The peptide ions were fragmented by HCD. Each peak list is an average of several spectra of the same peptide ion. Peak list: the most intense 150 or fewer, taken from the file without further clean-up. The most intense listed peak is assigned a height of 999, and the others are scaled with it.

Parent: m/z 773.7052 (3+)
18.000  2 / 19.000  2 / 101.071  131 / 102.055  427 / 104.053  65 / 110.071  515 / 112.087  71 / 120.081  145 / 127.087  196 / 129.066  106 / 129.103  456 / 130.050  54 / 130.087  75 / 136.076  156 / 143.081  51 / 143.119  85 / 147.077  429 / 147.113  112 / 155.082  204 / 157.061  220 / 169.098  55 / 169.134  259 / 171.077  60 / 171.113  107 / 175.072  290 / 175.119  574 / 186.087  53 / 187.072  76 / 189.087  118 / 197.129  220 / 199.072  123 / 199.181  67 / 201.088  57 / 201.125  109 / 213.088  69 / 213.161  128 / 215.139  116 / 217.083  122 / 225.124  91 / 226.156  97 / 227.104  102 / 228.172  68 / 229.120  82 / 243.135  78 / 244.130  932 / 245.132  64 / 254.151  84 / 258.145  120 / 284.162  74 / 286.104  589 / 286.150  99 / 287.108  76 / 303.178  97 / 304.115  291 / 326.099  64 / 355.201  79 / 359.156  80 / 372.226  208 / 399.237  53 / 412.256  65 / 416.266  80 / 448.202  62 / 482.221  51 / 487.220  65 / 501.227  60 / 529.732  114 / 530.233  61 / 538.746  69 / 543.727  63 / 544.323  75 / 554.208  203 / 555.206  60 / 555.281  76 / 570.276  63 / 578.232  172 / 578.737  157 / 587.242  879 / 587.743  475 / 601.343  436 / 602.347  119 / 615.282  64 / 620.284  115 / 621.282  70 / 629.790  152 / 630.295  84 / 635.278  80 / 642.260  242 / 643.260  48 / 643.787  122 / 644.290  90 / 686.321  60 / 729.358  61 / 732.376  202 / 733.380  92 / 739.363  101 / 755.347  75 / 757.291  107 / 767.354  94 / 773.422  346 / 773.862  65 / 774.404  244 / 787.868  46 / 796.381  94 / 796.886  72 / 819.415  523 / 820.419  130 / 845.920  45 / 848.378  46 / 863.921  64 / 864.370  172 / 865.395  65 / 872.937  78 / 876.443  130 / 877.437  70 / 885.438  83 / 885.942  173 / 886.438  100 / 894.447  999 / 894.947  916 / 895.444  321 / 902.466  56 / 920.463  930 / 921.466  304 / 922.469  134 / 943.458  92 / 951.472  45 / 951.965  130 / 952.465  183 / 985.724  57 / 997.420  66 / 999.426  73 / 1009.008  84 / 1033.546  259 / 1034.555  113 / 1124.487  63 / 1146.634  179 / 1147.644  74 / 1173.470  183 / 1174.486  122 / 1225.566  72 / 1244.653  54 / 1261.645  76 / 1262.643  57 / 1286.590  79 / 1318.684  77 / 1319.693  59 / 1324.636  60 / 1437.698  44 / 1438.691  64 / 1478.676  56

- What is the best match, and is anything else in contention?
  #1 SSELDPVNHGDLITSMGQLQR plus a sodium ion in place of a proton (+21.982 Da), site not determined 99%

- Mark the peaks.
  175.119 y1 +R
303.178 y2 +Q
416.266 y3 +L
544.323 y4 +Q
601.343 y5 +G
732.376 y6 +M
819.415 y7 +S
920.463 y8 +T
1033.546 y9 +I
1146.634 y10 +L
1261.645 y11 +D
1318.684 y12 +G
951.965 y17^2
175.072 b2 +SS
304.115 b3 +E
554.208 b5 +LD[Cation:Na]
864.370 b8 +PVN
501.227 b9^2 +H
529.732 b10^2 +G
1173.470 b11 +D
587.242 b11^2
643.787 b12^2 +L
286.150 y2-NH3
399.237 y3-NH3
902.466 y8-H2O
157.061 b2-H2O
286.104 b3-H2O
578.232 b11-H2O^2
635.278 b12-NH3^2
147.077 a2
169.134 int(PV-CO)
171.077 int(TS-H2O)
186.087 int(GQ)
189.087 int(TS)
197.129 int(PV)
199.072 int(SE-H2O)
201.125 int(DL-CO)
215.139 int(IT)
217.083 int(SE)
225.124 int(EL-H2O)
229.120 int(DL)
243.135 int(EL)
620.284 int(PVNHGD)
101.071 imm Q
102.055 imm E
104.053 imm M
110.071 imm H
112.087 imm R-NH3
287.108 b3-H2O isotope
530.233 b10^2 isotope
555.206 b5 isotope
578.737 b11-H2O^2 isotope
587.743 b11^2 isotope
602.347 y5 isotope
621.282 int(PVNHGD) isotope
644.290 b12^2 isotope
733.380 y6 isotope
820.419 y7 isotope
921.466 y8 isotope
922.469 y8 2nd isotope
952.465 y17^2 isotope
1034.555 y9 isotope
1147.644 y10 isotope
1174.486 b11 isotope
1262.643 y11 isotope
1319.693 y12 isotope